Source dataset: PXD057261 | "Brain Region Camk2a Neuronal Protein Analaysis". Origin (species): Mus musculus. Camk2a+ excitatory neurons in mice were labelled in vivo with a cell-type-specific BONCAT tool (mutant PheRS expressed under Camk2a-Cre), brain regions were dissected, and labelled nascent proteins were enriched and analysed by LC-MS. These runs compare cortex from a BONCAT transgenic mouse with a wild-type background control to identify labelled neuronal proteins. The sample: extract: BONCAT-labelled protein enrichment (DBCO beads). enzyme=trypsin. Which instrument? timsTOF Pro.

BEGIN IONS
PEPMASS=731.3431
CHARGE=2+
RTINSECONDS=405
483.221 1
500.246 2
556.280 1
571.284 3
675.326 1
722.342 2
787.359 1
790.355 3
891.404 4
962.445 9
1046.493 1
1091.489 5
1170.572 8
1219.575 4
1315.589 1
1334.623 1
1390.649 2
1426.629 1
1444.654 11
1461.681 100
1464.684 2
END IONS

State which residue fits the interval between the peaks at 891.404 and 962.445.
With a residue mass of 71.037, alanine (A) matches the gap of 71.041.

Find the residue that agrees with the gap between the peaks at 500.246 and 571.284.
A difference of 71.038 is observed; it matches alanine (A), residue mass 71.037.

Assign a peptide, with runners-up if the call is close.
AGNKEATDEELER - confident, 99%

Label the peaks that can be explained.
675.326 y5
790.355 y6
891.404 y7
962.445 y8
1091.489 y9
1219.575 y10
1390.649 y12
500.246 b5
571.284 b6
787.359 b8
483.221 b5-NH3
722.342 p-H2O++
1461.681 p

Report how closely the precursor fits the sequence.
Calculation gives m/z 731.3444, hence an error of -1.8 ppm.